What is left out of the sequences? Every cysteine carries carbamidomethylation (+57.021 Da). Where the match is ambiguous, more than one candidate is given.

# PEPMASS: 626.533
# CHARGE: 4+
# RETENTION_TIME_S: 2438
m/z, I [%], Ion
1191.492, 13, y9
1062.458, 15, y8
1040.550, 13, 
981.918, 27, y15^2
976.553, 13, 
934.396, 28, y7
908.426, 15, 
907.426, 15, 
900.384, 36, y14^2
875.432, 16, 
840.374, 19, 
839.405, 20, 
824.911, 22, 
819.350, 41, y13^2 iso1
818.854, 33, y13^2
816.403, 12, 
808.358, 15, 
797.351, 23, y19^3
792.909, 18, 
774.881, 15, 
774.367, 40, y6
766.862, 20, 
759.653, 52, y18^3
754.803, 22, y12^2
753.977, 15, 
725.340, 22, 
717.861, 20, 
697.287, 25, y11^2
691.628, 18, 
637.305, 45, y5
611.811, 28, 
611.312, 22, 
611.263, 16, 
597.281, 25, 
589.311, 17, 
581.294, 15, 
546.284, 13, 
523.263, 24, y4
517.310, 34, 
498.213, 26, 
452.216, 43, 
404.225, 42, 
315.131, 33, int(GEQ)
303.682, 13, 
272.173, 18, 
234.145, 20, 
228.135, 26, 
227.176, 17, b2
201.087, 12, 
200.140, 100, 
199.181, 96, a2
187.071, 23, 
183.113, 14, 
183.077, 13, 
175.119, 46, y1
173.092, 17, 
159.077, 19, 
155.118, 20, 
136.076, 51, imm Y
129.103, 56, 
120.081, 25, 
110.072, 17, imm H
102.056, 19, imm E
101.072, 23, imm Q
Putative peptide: LLGEQYYKDAMEQCHNYNAR (secure)
Elemental formula: C107H159N31O35S2; Matched intensity: 43%; Cleavages seen: 14 of 19; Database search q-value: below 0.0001; From protein: Zinc finger protein ubi-d4 (DPF2, Q92785); Protein positions: 11-30; Taxon: Homo sapiens; Observed mass: 2502.103 Da

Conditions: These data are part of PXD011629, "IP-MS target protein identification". Conditions of this sample: material: SDS-PAGE gel band of immunoprecipitate; treatment: immunoprecipitation with monoclonal antibody; extract: antibody pull-down, in-gel digest. Digestion: trypsin. Ions fragmented via HCD.